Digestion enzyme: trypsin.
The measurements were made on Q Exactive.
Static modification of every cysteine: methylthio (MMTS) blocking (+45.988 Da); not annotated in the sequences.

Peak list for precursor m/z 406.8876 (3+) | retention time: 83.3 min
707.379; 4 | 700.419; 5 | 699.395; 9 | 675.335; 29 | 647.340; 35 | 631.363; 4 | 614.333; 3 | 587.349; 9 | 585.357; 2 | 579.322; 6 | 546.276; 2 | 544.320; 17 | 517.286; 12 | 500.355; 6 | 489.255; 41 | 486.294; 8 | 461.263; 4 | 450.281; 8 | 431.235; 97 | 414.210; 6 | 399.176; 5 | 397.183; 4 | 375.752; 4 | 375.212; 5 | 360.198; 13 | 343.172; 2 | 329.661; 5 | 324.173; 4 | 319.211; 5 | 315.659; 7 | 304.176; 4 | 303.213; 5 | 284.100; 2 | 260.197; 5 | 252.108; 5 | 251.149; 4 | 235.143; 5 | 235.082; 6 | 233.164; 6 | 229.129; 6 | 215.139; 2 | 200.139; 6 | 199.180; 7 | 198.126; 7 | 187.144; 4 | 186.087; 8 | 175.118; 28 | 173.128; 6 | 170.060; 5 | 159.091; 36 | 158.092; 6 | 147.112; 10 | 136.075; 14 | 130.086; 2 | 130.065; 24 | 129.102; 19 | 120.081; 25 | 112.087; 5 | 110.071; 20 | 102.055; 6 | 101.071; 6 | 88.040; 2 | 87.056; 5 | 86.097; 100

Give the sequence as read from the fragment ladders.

The precursor, m/z 406.8876 with charge state 3+, has neutral mass 1217.641 Da.

y series, read from the C-terminus, beginning at water plus a proton (19.018):
y1 175.118: +156.100 = R
y3 360.198: +185.080 = possibly A + N, or G + Q
y4 431.235: +71.037 = A
y5 544.320: +113.085 = L/I
Last y ion to whole peptide (MH+): 674.33 = an open gap

The b series goes from the N-terminus, and its starting value is a proton (1.007):
b2 304.176: +303.169 = possibly F + R
b3 375.212: +71.036 = A
b4 489.255: +114.043 = N
b5 675.335: +186.080 = W

Combined: <303.169>ANWLA<185.080>R. These steps give only the mass of each gap. Read L as L or I.

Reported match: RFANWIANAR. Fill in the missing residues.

303.169: RF, 303.170 by calculation
185.080: NA, 185.080 by calculation
Whole peptide: calculated 1217.642 Da, measured 1217.641.

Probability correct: 99%
Fragment matches: 86.097 is immonium L/I; 87.056 is immonium N; 112.087 is immonium R-NH3; 120.081 is immonium F; 158.092 is y1-NH3; 159.091 is immonium W; 175.118 is y1; 186.087 is internal-AN; 229.129 is y2-NH3; 304.176 is b2; 329.661 is b5-NH3(2+); 343.172 is y3-NH3; 360.198 is y3; 375.212 is b3; 414.210 is y4-NH3; 431.235 is y4; 461.263 is a4; 489.255 is b4; 544.320 is y5; 647.340 is a5; 675.335 is b5